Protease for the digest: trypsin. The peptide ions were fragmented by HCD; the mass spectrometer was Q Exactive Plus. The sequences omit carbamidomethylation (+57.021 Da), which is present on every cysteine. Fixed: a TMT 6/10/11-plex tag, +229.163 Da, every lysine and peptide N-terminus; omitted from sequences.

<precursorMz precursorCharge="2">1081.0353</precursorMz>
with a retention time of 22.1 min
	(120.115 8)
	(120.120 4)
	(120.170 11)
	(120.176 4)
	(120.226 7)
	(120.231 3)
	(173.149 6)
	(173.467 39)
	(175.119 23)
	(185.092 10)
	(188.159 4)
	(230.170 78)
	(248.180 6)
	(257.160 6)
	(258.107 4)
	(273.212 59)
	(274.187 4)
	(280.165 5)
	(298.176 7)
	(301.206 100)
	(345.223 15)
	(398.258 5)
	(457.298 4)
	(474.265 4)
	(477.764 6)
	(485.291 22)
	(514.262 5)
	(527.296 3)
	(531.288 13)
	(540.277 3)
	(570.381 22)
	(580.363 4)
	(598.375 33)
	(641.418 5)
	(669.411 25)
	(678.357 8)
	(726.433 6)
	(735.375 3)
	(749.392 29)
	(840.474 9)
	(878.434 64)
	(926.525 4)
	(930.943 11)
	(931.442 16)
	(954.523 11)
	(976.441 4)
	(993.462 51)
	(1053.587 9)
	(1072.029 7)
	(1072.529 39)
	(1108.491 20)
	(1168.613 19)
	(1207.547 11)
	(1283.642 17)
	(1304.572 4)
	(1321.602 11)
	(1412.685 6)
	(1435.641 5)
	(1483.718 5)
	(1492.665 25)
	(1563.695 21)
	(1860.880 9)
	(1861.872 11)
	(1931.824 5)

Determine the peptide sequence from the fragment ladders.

The neutral mass of the precursor (m/z 1081.0353, 2+) is 2160.056 Da.

We read the y series from the C-terminus, starting from water plus a proton (19.018):
y1 175.119: +156.101 = R
y2 274.187: +99.068 = V
y3 345.223: +71.036 = A
y4 474.265: +129.042 = E
y5 531.288: +57.023 = G
y6 678.357: +147.069 = F
y7 749.392: +71.035 = A
y8 878.434: +129.042 = E
y9 993.462: +115.028 = D
y10 1108.491: +115.029 = D
y11 1207.547: +99.056 = V
y12 1321.602: +114.055 = N
y13 1435.641: +114.039 = N
y14 1492.665: +57.024 = G
y15 1563.695: +71.030 = A
y ion 1860.880: +297.185 = a gap that this step does not resolve
From: last y ion; to: whole peptide (MH+); difference: 300.18 = A with the terminal +229.16

b series, reading in from the N-terminus, initial value a proton (1.007):
b1 301.206: +300.199 = A with the terminal +229.16
b2 398.258: +97.052 = P
b3 485.291: +87.033 = S
b4 598.375: +113.084 = L/I
b5 669.411: +71.036 = A
b6 726.433: +57.022 = G
b7 840.474: +114.041 = N
b8 954.523: +114.049 = N
b9 1053.587: +99.064 = V
b10 1168.613: +115.026 = D
b11 1283.642: +115.029 = D
b12 1412.685: +129.043 = E
b13 1483.718: +71.033 = A

APSIAGNNVDDEAFGEAVR matches; calculated mass 2160.065 Da. Note that the steps do not separate L from I.

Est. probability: 0.99
Marked peaks: 175.119 y1, 185.092 int PS, 230.170 whole tag, 257.160 y2-NH3, 258.107 int GEA, 273.212 a1, 274.187 y2, 280.165 int PSI-H2O, 298.176 int PSI, 301.206 b1, 345.223 y3, 398.258 b2, 457.298 a3, 474.265 y4, 485.291 b3, 514.262 y5-NH3, 531.288 y5, 540.277 int PSIAGN, 570.381 a4, 580.363 b4-H2O, 598.375 b4, 641.418 a5, 669.411 b5, 678.357 y6, 726.433 b6, 749.392 y7, 840.474 b7, 878.434 y8, 926.525 a8, 930.943 y18++, 931.442 y18++ isotope, 954.523 b8, 976.441 y9-NH3, 993.462 y9, 1053.587 b9, 1072.029 precursor-H2O++, 1072.529 precursor-NH3++, 1108.491 y10, 1168.613 b10, 1207.547 y11, 1283.642 b11, 1304.572 y12-NH3, 1321.602 y12, 1412.685 b12, 1435.641 y13, 1483.718 b13, 1492.665 y14, 1563.695 y15, 1860.880 y18, 1861.872 y18 isotope